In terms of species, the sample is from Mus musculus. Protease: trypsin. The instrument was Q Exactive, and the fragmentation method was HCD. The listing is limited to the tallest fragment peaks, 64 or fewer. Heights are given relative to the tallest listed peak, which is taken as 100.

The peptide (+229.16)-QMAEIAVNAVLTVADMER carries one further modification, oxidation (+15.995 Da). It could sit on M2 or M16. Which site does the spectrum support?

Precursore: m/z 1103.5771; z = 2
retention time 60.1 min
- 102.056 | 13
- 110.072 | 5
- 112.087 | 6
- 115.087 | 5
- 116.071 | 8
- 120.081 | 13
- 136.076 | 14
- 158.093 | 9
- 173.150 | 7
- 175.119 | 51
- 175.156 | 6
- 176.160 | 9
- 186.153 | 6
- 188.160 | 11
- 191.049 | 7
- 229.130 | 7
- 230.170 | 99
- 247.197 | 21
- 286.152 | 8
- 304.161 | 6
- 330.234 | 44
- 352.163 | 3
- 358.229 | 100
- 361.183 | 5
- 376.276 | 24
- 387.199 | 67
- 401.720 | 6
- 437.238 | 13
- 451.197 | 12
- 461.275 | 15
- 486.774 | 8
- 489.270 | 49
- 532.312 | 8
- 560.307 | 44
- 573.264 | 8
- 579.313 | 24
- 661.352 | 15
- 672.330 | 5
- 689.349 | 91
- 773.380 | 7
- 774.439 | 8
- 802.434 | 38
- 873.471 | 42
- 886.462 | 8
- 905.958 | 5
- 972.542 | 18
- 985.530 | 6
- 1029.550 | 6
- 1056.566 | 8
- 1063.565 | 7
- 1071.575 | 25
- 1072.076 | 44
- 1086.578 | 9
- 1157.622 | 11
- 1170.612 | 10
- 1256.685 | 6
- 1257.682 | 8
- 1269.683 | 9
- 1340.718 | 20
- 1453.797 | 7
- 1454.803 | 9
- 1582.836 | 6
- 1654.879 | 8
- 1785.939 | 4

The answer is M16, corresponding to (+229.16)-QMAEIAVNAVLTVADM(+15.99)ER. A modification at M16 accounts for b2 at 489.270, b3 at 560.307 and b4 at 689.349, whereas one at M2 does not.

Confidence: 99%
Identified fragments: 102.056 (E immonium), 112.087 (R-NH3 immonium), 158.093 (y1-NH3), 175.119 (y1), 230.170 (tag ion), 286.152 (y2-H2O), 304.161 (y2), 330.234 (a1), 358.229 (b1), 387.199 (y3-CH4SO), 451.197 (y3), 461.275 (a2), 489.270 (b2), 532.312 (a3), 560.307 (b3), 573.264 (y5-CH4SO), 661.352 (a4), 672.330 (b4-NH3), 689.349 (b4), 773.380 (y7-CH4SO), 774.439 (a5), 802.434 (b5), 873.471 (b6), 886.462 (y8-CH4SO), 972.542 (b7), 985.530 (y9-CH4SO), 1056.566 (y10-CH4SO), 1071.575 (parent-CH4SO++), 1072.076 (parent-CH4SO++ M+1), 1086.578 (b8), 1157.622 (b9), 1170.612 (y11-CH4SO), 1256.685 (b10), 1257.682 (b10 M+1), 1269.683 (y12-CH4SO), 1340.718 (y13-CH4SO), 1453.797 (b12-NH3), 1454.803 (b12-NH3 M+1), 1582.836 (y15-CH4SO)